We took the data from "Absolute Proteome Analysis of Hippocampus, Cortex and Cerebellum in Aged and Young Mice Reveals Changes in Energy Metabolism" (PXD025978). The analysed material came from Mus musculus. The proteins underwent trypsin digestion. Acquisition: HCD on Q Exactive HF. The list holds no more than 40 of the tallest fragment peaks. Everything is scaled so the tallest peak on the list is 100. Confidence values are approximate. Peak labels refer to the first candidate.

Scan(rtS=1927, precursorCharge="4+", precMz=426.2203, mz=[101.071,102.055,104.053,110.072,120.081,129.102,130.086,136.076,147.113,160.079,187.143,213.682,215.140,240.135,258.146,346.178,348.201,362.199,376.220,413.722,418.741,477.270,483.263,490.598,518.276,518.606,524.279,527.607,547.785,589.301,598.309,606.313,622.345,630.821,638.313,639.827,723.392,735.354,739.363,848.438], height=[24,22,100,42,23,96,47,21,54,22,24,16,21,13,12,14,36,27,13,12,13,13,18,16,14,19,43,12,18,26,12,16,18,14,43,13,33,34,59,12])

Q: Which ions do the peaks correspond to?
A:
m/z 147.113: y1
m/z 376.220: y3
m/z 477.270: y4
m/z 606.313: y5
m/z 735.354: y6
m/z 848.438: y7
m/z 490.598: y12^3
m/z 524.279: y13^3
m/z 129.102: y1-H2O
m/z 130.086: y1-NH3
m/z 258.146: y2-NH3
m/z 101.071: immonium Q
m/z 102.055: immonium E
m/z 104.053: immonium M
m/z 110.072: immonium H

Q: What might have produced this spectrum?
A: MTSIRQHLEETTQK, 99%

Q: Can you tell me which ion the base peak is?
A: The ion observed at m/z 104.053 is immonium M. It represents the immonium ion of methionine.

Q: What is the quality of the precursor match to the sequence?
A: Using the theoretical m/z of 426.2202, one obtains an error of +0.3 ppm.

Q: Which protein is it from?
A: Nucleoprotein TPR (Tpr, F6ZDS4), residues 1180 to 1193.

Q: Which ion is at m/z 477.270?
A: m/z 477.270 is labelled y4, which refers to the last 4 residues (TTQK), charge 1+.